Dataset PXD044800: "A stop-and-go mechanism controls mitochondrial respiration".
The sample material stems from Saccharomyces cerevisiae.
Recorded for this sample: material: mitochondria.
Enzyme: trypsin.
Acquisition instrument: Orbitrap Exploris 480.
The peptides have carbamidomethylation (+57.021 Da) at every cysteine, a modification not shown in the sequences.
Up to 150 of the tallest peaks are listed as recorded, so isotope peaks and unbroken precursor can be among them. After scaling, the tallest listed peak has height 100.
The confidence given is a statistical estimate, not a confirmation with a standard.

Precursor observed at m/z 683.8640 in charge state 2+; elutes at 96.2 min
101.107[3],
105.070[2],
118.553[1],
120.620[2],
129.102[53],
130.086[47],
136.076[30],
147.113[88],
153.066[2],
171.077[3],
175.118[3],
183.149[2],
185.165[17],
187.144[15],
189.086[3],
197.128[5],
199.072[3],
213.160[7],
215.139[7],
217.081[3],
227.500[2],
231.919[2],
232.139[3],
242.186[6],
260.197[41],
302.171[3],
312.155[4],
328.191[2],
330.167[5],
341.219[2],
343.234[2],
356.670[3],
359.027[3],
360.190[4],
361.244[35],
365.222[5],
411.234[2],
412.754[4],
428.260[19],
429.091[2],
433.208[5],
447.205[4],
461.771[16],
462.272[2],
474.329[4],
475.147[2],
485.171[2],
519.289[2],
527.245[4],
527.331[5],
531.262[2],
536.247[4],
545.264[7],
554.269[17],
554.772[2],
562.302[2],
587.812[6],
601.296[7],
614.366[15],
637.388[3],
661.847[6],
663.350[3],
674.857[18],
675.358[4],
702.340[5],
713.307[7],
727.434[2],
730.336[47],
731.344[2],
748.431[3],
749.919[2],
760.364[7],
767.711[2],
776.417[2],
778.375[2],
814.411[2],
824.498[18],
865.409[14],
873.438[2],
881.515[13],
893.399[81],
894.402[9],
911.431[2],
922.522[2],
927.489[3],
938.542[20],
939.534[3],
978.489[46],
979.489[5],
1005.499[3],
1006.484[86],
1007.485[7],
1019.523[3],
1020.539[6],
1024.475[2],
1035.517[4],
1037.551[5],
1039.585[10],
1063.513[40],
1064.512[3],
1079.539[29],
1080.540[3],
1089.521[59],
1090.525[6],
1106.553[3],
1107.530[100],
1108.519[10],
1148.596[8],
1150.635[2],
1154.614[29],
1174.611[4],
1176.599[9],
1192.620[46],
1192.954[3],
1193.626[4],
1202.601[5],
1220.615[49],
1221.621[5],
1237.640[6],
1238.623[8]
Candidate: [Formyl]-STLDREYITLK - 0.85
Modifications: formylation on the N-terminus
Elemental formula: C60H99N15O21
Mass error: -0.4 ppm
Matched intensity: 74%
Neutral mass: 1365.713 Da
Order not shown by the fragments: S1-T2
Ion assignments: 101.11 [immonium K], 129.10 [y1-H2O], 130.09 [y1-NH3], 136.08 [immonium Y], 147.11 [y1], 187.14 [int(TL-CO)], 189.09 [a2], 197.13 [int(TL-H2O)], 199.07 [b2-H2O], 215.14 [int(TL)], 217.08 [b2], 242.19 [y2-H2O], 260.20 [y2], 302.17 [a3], 312.16 [b3-H2O], 330.17 [b3], 343.23 [y3-H2O], 356.67 [b6-H2O++], 361.24 [y3], 447.21 [b7++], 461.77 [y7++], 462.27 [y7++ 13C], 474.33 [y4], 519.29 [y8++], 545.26 [b9-H2O++], 554.27 [b9++], 554.77 [b9++ 13C], 562.30 [int(REYI)], 601.30 [b5], 637.39 [y5], 674.86 [parent-H2O++], 675.36 [parent-H2O++ 13C], 702.34 [a6], 713.31 [b6-NH3], 730.34 [b6], 731.34 [b6 13C], 748.43 [y6-H2O], 865.41 [a7], 893.40 [b7], 894.40 [b7 13C], 978.49 [a8], 979.49 [a8 13C], 1006.48 [b8], 1007.49 [b8 13C], 1020.54 [y8-NH3], 1079.54 [a9], 1080.54 [a9 13C], 1089.52 [b9-H2O], 1090.53 [b9-H2O 13C], 1107.53 [b9], 1192.62 [a10], 1193.63 [a10 13C], 1202.60 [b10-H2O], 1220.62 [b10], 1221.62 [b10 13C]